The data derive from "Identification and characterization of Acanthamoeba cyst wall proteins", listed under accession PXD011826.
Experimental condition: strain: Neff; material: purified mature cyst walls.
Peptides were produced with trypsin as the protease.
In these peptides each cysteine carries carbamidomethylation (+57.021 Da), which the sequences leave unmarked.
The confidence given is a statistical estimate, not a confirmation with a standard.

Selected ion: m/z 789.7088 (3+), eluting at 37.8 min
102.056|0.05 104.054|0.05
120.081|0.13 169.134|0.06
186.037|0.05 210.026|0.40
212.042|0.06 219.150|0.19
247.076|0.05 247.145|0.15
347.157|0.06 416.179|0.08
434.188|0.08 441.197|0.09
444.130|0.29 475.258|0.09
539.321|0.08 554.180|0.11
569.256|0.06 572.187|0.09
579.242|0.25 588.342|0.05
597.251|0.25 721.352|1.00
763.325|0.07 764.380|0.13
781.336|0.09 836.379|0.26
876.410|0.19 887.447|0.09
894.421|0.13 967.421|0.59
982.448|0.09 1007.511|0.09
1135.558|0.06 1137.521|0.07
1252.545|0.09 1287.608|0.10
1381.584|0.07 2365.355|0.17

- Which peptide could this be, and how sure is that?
  FVLDLSDPVEDGIMDPNSFEK
Match confidence: high, 99%

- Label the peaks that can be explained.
  721.352,y6
836.379,y7
967.421,y8
1137.521,y10
569.256,y10(2+)
1252.545,y11
1381.584,y12
247.145,b2
475.258,b4
588.342,b5
887.447,b8
1287.608,b12
219.150,a2
247.076,int. MD
441.197,int. DPVE
102.056,immonium E
104.054,immonium M
120.081,immonium F

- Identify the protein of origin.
  Large ribosomal subunit protein eL22 (ACA1_361020, L8HF78), residues 107 to 127.

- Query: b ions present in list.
  b2, b4, b5, b8 and b12.